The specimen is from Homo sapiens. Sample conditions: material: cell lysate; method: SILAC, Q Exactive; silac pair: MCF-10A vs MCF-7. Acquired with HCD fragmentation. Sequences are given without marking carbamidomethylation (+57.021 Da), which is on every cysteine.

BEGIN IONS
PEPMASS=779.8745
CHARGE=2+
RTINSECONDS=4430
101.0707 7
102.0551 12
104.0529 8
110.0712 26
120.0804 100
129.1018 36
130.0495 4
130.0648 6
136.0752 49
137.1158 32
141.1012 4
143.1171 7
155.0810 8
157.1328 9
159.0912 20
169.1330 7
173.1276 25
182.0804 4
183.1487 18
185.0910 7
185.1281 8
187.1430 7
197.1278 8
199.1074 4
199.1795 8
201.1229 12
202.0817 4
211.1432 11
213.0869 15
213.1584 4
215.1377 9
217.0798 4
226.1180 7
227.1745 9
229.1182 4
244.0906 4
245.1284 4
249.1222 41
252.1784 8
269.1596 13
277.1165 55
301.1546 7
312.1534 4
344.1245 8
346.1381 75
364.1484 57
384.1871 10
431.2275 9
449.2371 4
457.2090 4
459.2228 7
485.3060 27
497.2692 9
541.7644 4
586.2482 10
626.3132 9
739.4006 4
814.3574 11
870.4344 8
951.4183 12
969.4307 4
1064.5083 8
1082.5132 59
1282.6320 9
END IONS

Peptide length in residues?
Residue count: 13.

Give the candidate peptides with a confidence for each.
FESIPDMLELDHL
Probability correct: 0.99
Could also be: none close

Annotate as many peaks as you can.
102.06 [imm E], 104.05 [imm M], 110.07 [imm H], 120.08 [imm F], 173.13 [internal SI-CO], 183.15 [internal IP-CO], 185.09 [internal PD-CO], 201.12 [internal SI], 211.14 [internal IP], 213.09 [internal PD], 217.08 [internal ES], 229.12 [internal LD], 245.13 [internal ML], 249.12 [a2], 269.16 [y2], 277.12 [b2], 344.12 [internal PDM], 346.14 [b3-H2O], 364.15 [b3], 384.19 [y3], 457.21 [internal IPDM], 459.22 [b4-H2O], 497.27 [y4], 541.76 [y9++], 586.25 [internal PDMLE], 626.31 [y5], 739.40 [y6], 870.43 [y7], 1064.51 [y9-H2O], 1082.51 [y9], 1282.63 [y11]

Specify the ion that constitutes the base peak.
The signal at m/z 120.0804 is annotated imm F: the immonium ion of phenylalanine.